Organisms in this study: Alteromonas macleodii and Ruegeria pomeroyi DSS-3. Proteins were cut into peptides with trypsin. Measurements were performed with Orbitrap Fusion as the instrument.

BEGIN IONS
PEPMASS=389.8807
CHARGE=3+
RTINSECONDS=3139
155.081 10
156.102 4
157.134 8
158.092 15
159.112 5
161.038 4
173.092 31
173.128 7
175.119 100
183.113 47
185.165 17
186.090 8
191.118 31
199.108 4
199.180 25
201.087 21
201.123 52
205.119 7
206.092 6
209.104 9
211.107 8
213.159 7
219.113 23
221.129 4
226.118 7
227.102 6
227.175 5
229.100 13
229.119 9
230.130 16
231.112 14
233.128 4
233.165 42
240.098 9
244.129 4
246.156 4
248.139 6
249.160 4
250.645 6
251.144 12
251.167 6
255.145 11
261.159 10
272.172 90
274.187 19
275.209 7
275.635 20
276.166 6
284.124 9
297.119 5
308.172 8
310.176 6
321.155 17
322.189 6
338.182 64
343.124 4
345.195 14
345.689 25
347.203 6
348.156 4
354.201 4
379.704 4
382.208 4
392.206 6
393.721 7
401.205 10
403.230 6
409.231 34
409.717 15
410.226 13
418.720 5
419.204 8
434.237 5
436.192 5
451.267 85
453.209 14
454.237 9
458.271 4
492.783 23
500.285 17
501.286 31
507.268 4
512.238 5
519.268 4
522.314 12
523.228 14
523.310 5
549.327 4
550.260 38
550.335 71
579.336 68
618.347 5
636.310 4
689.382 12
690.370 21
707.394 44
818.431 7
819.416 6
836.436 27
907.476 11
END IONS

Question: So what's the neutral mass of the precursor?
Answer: Mass (neutral) 1166.620 Da, computed as (m/z − 1.00728) × 3.

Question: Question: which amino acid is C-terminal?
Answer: R, arginine.

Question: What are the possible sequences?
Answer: IFAEQGLHPR (0.99)

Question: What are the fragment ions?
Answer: y1-NH3 158.092 | y1 175.119 | y3 2+ 205.119 | a2 233.165 | y2-NH3 255.145 | b2 261.159 | y2 272.172 | GLH internal 308.172 | y6-NH3 2+ 345.689 | FAE internal 348.156 | y6 2+ 354.201 | y3-NH3 392.206 | y3 409.231 | y7-H2O 2+ 409.717 | y7 2+ 418.720 | y8 2+ 454.237 | y4 522.314 | y5 579.336 | y6-NH3 690.370 | y6 707.394 | y7-H2O 818.431 | y7-NH3 819.416 | y7 836.436 | y8 907.476

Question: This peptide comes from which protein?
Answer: Transcriptional regulator, LysR family (SPO0832, Q5LV70, Ruegeria pomeroyi), residues 199 to 208.